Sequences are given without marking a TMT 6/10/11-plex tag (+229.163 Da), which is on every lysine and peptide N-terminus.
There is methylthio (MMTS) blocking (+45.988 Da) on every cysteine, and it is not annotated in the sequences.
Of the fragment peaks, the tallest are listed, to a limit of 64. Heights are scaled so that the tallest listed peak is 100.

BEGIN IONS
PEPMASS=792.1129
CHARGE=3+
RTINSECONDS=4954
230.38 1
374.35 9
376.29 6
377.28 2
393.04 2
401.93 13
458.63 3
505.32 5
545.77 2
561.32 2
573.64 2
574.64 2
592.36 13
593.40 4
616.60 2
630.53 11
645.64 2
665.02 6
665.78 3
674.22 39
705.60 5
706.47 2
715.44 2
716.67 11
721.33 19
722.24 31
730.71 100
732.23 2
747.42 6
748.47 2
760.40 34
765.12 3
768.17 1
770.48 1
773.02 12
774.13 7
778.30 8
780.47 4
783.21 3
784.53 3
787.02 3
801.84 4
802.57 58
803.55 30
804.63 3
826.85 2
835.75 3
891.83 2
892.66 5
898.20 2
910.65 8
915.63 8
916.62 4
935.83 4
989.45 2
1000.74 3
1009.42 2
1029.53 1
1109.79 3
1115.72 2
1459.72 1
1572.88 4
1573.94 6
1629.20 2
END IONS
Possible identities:
1) CRPDQLTGLSLLPLSEK	99%
Mods: only the fixed ones | Formula: C98[13C]8H182N24[15N]2O30S2 | Monoisotopic mass: 2373.3166 Da | Backbone bonds with an ion: 9 of 16 | Protein's organism: Homo sapiens | Observed mass: 2373.317 Da | Stretches of unproven order: C1-D4, Q5-L9
Fragment matches:
376.29,y1
505.32,y2
592.36,y3
705.60,y4
802.57,y5
401.93,y5++
915.63,y6
1115.72,y8
747.42,b4
374.35,b4++
630.53,b9++
674.22,b10++
1459.72,b11
730.71,b11++
1572.88,b12
787.02,b12++
835.75,b13++
935.83,b15++
784.53,y5-H2O
665.02,b10-H2O++
721.33,b11-H2O++
778.30,b12-H2O++ or b12-NH3++
593.40,y3 isotope
706.47,y4 isotope
748.47,b4 isotope
803.55,y5 isotope
916.62,y6 isotope

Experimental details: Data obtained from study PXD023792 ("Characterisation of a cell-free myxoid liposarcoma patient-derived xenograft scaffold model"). Species of origin: Homo sapiens. The sample: material: decellularised tumour scaffold; clinical group: myxoid liposarcoma. Proteins were digested with trypsin. Peptides were fragmented with CID and the spectra were recorded on Orbitrap Fusion. Fragment tolerance: 0.5 m/z.